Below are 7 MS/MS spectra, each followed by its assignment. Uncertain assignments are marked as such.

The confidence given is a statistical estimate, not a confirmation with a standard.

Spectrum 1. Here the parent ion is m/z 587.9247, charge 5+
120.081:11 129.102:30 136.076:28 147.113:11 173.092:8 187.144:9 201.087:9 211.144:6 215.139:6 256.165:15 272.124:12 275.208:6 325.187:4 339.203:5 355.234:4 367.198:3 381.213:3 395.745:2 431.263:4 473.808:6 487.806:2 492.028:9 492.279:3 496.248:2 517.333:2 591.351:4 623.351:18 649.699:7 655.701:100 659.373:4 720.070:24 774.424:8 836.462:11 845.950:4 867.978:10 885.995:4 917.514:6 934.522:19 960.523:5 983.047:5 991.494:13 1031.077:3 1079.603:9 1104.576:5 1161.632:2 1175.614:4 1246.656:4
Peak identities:
y1: 147.113
y6: 659.373
y15^2+: 867.978
y16^2+: 917.514
y18^2+: 1031.077
y19^2+: 1079.603
y19^3+: 720.070
y20^3+: 774.424
b3: 256.165
b4: 355.234
y1-H2O: 129.102
y22-NH3^2+: 1246.656
internal PNL: 325.187
Imm-Y: 136.076
Possible sequences:
1) AALVAGMYPNLVHVDRENLVLTGPKEK isolated at M+1 (90%)
Modifications: none | Species: Homo sapiens | Precursor neutral mass: 2934.587 Da (M+1 peak)

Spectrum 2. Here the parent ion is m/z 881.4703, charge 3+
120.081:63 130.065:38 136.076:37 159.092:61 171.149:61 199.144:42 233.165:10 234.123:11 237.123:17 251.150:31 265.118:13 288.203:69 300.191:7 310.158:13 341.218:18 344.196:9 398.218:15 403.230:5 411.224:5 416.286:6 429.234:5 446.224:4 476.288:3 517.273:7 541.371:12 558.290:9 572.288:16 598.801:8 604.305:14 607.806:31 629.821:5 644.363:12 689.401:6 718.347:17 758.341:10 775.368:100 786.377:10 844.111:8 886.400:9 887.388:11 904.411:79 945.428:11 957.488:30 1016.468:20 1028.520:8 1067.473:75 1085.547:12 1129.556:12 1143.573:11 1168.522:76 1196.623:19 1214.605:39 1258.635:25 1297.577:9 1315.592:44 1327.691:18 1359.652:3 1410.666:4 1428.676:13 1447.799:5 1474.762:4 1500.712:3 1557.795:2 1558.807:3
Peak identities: no ion series assigned
Possible sequences: no confident match
Precursor neutral mass: 2641.389 Da

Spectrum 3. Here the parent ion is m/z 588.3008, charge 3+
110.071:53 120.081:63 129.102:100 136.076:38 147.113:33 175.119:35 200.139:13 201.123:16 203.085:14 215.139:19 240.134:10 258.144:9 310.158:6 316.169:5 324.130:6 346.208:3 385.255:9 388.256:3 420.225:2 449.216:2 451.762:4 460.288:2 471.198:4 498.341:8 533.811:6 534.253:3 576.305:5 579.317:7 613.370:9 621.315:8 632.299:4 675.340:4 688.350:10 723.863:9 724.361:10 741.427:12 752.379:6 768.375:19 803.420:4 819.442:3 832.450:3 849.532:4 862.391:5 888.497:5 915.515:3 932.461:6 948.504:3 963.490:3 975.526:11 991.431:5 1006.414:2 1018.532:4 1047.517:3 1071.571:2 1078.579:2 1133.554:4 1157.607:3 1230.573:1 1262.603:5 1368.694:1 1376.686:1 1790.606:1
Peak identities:
y1: 147.113
y3: 346.208
y5: 576.305
y7: 832.450
y8: 1018.532
y9: 1133.554
y10: 1262.603
y11^2+: 688.350
y12^2+: 723.863
b2: 203.085
b3: 316.169
y1-H2O: 129.102
y2-NH3: 258.144
y12^2+ M+1: 724.361
Possible sequences:
1) AMLAIEDWQKTEAQK isolated at M+1 (99%)
Modifications: none | Species: Homo sapiens | Precursor neutral mass: 1761.881 Da (M+1 peak)

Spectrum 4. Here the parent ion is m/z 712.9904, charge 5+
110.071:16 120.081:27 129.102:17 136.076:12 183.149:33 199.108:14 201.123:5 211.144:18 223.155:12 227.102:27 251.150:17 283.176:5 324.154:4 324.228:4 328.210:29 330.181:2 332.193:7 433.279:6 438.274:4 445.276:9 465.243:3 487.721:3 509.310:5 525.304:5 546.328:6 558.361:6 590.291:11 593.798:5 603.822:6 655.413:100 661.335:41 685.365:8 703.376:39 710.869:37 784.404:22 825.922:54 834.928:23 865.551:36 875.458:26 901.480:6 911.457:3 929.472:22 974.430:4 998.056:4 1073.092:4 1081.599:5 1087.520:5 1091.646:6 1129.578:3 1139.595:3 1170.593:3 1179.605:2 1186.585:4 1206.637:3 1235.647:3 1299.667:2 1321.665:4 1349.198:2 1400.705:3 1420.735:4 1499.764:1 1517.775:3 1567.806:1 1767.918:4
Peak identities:
y9: 1139.595
y19^2+: 1081.599
b9: 974.430
b9^2+: 487.721
b10: 1087.520
b11: 1186.585
b11^2+: 593.798
b12: 1299.667
y10-NH3: 1235.647
y19-NH3^2+: 1073.092
b16-NH3^2+: 825.922
Imm-H: 110.071
Possible sequences:
1) LVC[+57.0215]GREDGSIVIVPATQTAIVQLLQGEHMLRR isolated at M+1 (60%)
Precursor neutral mass: 3559.916 Da (M+1 peak)

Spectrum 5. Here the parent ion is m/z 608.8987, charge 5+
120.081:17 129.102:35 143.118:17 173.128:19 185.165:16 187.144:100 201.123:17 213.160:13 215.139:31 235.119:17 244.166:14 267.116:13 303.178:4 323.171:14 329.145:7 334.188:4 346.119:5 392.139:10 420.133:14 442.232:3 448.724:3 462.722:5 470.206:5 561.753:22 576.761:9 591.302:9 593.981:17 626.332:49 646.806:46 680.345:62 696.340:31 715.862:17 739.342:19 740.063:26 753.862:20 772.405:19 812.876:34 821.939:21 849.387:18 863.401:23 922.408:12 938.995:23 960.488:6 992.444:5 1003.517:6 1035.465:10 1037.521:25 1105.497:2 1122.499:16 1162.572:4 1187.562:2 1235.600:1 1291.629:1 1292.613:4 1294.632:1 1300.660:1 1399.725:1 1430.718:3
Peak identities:
y2: 303.178
y4: 591.302
y6: 849.387
y7: 1035.465
y8: 1122.499
y8^2+: 561.753
y10: 1292.613
y10^2+: 646.806
y11^2+: 696.340
y21^2+: 1162.572
b3: 346.119
b8^2+: 462.722
b9: 1037.521
b13^2+: 680.345
b14^2+: 753.862
internal PPGA: 323.171
internal PPGAM[+15.9949]: 470.206
Possible sequences:
1) GQC[+57.0215]IKEAHLPPGAM[+15.9949]AAVGLSWEEC[+57.0215]KQR isolated at M+1 (99%)
Modifications: carbamidomethylation on C3, oxidation on M14 and carbamidomethylation on C24 | Species: Homo sapiens | Precursor neutral mass: 3039.457 Da (M+1 peak)

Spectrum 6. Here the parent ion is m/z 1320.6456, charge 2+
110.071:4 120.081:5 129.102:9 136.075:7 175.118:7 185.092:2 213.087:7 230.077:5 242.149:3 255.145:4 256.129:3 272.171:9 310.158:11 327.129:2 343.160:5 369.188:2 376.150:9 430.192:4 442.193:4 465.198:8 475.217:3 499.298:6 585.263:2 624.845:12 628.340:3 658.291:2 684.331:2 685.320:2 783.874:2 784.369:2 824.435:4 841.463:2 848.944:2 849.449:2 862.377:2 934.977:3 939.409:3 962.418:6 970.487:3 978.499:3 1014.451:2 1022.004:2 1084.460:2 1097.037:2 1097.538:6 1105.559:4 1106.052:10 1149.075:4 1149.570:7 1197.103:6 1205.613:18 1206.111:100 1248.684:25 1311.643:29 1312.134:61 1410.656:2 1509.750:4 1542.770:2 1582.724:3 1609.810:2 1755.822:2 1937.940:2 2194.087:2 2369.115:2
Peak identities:
y1: 175.118
y2: 272.171
y4: 499.298
y5: 628.340
y7: 841.463
y10: 1248.684
y14^2+: 848.944
y20^2+: 1105.559
y21^2+: 1149.075
y22^2+: 1205.613
b2: 230.077
b3: 343.160
b4: 430.192
b7: 685.320
b11: 1014.451
y2-NH3: 255.145
y3-NH3: 369.188
y7-NH3: 824.435
y12-NH3: 1509.750
y17-NH3: 1937.940
y20-NH3^2+: 1097.037
y22-NH3^2+: 1197.103
precursor-NH3^2+: 1311.643
internal SPA: 256.129
Imm-F: 120.081
Imm-Y: 136.075
y14^2+ M+1: 849.449
y20-NH3^2+ M+1: 1097.538
y20^2+ M+1: 1106.052
y21^2+ M+1: 1149.570
y22^2+ M+1: 1206.111
precursor-NH3^2+ M+1: 1312.134
Possible sequences:
1) NDLSPASSGNAVYDFFIGRELNPR isolated at M+1 (85%)
2) NDLSPASSGN[+0.9840]AVYDFFIGRELNPR (10%)
The 1 Da shift has two readings: isotope or deamidation.
Modifications: none | Species: Homo sapiens | Precursor neutral mass: 2639.277 Da (M+1 peak)

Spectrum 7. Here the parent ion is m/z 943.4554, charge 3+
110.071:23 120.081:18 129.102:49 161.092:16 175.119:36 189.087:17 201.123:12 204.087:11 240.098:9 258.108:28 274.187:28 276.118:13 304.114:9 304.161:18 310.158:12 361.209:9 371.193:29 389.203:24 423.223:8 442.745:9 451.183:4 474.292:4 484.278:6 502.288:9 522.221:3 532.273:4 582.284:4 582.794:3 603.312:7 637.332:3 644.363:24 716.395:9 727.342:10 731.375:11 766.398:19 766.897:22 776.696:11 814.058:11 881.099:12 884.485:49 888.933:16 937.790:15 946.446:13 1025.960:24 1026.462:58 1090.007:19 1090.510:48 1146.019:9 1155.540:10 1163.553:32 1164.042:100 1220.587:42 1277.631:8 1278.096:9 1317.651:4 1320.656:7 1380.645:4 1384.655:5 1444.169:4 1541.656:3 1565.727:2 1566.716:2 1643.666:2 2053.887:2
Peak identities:
y1: 175.119
y2: 274.187
y5: 637.332
y13^2+: 766.897
y15^2+: 888.933
y16^2+: 946.446
y17^2+: 1026.462
y18^2+: 1090.510
y19^2+: 1164.042
y20^2+: 1220.587
y22^2+: 1320.656
b2: 189.087
b3: 276.118
b4: 389.203
b5: 502.288
b22^2+: 1278.096
y5-H2O^2+: 310.158
y19-NH3^2+: 1155.540
b3-H2O: 258.108
b4-H2O: 371.193
b5-H2O: 484.278
b10-H2O: 1163.553
b10-H2O^2+: 582.284
a2: 161.092
a4: 361.209
precursor-NH3^3+: 937.790
internal SI: 201.123
Imm-F: 120.081
Possible sequences:
1) TSSIIFKC[+57.0215]DEDEDIGRPQ[+0.9840]VFSEVR (25%)
Precursor neutral mass: 2827.344 Da

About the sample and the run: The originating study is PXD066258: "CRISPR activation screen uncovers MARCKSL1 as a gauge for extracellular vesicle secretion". The biological source of the sample is Homo sapiens. Proteolytic enzyme: trypsin. For these spectra the fragmentation method was HCD.